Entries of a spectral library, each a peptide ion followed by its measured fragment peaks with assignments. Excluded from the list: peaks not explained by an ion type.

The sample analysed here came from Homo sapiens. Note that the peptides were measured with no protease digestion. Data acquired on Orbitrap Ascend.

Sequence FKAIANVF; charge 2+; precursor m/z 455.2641
120.081	999 "immonium F"
166.086	561 "y1+"
265.154	91 "y2+"
276.171	63 "b2+"
299.171	54 "IAN internal"
347.208	71 "b3+"
432.298	58 "a4+"
460.293	69 "b4+"
531.331	107 "b5+"
628.344	272 "b6-NH3+"
645.372	396 "b6+"
716.446	90 "a7+"
727.416	93 "b7-NH3+"
744.441	248 "b7+"
Match confidence: 99%